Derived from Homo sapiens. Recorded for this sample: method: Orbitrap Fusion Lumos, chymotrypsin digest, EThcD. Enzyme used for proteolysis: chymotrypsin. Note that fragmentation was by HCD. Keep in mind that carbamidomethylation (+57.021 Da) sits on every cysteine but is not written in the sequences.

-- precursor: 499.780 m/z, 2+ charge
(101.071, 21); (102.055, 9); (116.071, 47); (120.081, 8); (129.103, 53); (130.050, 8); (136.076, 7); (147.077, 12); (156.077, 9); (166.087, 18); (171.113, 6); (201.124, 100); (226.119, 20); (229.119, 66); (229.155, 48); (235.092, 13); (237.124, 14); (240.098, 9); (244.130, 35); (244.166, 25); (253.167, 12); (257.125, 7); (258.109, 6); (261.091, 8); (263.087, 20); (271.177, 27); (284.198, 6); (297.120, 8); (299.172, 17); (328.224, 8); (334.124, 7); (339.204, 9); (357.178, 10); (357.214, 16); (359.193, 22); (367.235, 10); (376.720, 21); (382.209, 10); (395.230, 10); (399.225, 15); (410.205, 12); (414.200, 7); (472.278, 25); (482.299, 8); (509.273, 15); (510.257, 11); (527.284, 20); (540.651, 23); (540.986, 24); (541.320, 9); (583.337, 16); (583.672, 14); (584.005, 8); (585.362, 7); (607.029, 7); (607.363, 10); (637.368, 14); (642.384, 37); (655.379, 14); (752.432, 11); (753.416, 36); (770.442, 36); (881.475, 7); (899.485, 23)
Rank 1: VEQGLLDKP (0.99)
Modified residues: none; Calculated mass: 997.5444 Da; Explained intensity: 57%; Cleavages seen: 8 of 8; Source protein: Napsin-A (NAPSA, O96009); Location: 207-215; Neutral mass: 997.545 Da; Termini: one end was not made by the enzyme; Order not fixed by the main ion series: none
Marked peaks:
(101.071, 21) "Imm-Q"; (102.055, 9) "Imm-E"; (116.071, 47) "y1"; (120.081, 8) "?"; (129.103, 53) "?"; (130.050, 8) "?"; (136.076, 7) "?"; (147.077, 12) "?"; (156.077, 9) "?"; (166.087, 18) "?"; (171.113, 6) "internal GL"; (201.124, 100) "a2"; (226.119, 20) "?"; (229.119, 66) "b2"; (229.155, 48) "?"; (235.092, 13) "?"; (237.124, 14) "?"; (240.098, 9) "internal EQ-H2O"; (244.130, 35) "internal DK"; (244.166, 25) "y2"; (253.167, 12) "?"; (257.125, 7) "?"; (258.109, 6) "internal EQ"; (261.091, 8) "?"; (263.087, 20) "?"; (271.177, 27) "?"; (284.198, 6) "internal GLL"; (297.120, 8) "?"; (299.172, 17) "internal QGL"; (328.224, 8) "?"; (334.124, 7) "?"; (339.204, 9) "?"; (357.178, 10) "b3"; (357.214, 16) "internal LDK"; (359.193, 22) "y3"; (367.235, 10) "?"; (376.720, 21) "y7-H2O++"; (382.209, 10) "?"; (395.230, 10) "?"; (399.225, 15) "internal GLLD"; (410.205, 12) "?"; (414.200, 7) "b4"; (472.278, 25) "y4"; (482.299, 8) "?"; (509.273, 15) "b5-H2O"; (510.257, 11) "b5-NH3"; (527.284, 20) "b5"; (540.651, 23) "?"; (540.986, 24) "?"; (541.320, 9) "?"; (583.337, 16) "?"; (583.672, 14) "?"; (584.005, 8) "?"; (585.362, 7) "y5"; (607.029, 7) "?"; (607.363, 10) "?"; (637.368, 14) "?"; (642.384, 37) "y6"; (655.379, 14) "?"; (752.432, 11) "y7-H2O"; (753.416, 36) "y7-NH3"; (770.442, 36) "y7"; (881.475, 7) "y8-H2O"; (899.485, 23) "y8"